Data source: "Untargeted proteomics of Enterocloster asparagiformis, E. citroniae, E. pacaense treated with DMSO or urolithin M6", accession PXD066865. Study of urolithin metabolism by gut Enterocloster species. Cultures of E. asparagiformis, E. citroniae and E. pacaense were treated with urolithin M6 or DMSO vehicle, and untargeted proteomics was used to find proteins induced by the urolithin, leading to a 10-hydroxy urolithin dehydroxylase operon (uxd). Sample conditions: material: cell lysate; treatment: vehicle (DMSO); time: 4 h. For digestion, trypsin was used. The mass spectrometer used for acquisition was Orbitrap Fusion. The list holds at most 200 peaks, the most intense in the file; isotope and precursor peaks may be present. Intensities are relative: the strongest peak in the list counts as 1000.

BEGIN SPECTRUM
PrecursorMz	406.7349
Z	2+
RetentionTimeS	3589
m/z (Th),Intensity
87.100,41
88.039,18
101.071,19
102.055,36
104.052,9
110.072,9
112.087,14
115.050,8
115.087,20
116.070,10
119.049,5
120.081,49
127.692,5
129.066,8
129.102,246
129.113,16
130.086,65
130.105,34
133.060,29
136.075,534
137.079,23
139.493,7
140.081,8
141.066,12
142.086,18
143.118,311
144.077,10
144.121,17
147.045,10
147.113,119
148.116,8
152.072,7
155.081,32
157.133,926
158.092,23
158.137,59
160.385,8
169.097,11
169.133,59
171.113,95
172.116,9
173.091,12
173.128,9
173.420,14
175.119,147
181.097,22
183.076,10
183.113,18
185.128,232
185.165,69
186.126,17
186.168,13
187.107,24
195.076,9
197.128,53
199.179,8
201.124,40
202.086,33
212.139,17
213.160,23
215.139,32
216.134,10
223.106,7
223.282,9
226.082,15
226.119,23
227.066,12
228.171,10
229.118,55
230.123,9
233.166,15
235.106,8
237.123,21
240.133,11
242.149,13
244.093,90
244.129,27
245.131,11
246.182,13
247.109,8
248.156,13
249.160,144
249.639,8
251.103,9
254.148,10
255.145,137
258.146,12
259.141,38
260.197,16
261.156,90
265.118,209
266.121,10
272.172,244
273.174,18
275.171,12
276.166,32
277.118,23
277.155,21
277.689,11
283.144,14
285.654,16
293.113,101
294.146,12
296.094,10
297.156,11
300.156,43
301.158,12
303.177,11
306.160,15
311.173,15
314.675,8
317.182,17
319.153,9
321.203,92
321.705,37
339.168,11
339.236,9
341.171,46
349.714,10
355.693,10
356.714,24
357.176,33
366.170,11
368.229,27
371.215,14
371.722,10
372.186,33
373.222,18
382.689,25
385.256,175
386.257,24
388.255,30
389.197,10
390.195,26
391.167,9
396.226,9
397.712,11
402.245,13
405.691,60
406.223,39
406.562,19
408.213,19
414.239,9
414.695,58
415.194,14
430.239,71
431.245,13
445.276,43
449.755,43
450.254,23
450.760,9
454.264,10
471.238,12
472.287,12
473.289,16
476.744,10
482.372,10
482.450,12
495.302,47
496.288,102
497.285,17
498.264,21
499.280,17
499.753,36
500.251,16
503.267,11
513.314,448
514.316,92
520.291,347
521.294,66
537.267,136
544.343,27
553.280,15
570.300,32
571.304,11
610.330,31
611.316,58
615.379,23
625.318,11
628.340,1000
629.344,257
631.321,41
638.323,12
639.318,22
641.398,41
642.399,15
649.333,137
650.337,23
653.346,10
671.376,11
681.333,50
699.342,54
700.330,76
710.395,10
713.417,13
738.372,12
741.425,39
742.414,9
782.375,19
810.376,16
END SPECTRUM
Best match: ALDQLPR
ID confidence: 0.99
Mods: none
Molecular formula: C35H61N11O11
Calculated monoisotopic mass: 811.4552 Da
Matched intensity: 44%
Bond coverage: 6 of 6
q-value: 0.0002
Source protein: Uncharacterized protein (CLOSTASPAR_03092, C0D1F4)
Precursor neutral mass: 811.455 Da
Identified fragments: 88.039 immonium D, 101.071 immonium Q, 112.087 immonium R-NH3, 129.113 immonium R, 157.133 a2, 158.092 y1-NH3, 158.137 a2 M+1, 175.119 y1, 185.128 b2, 201.124 int(LD-CO), 229.118 int(LD), 230.123 int(LD) M+1, 242.149 int(QL), 244.093 int(DQ), 255.145 y2-NH3, 272.172 y2, 273.174 y2 M+1, 300.156 b3, 301.158 b3 M+1, 306.160 y5-NH3^2, 314.675 y5^2, 357.176 int(LDQ), 368.229 y3-NH3, 371.215 y6^2, 385.256 y3, 386.257 y3 M+1, 495.302 y4-H2O, 496.288 y4-NH3, 513.314 y4, 514.316 y4 M+1, 610.330 y5-H2O, 611.316 y5-NH3, 628.340 y5, 629.344 y5 M+1, 741.425 y6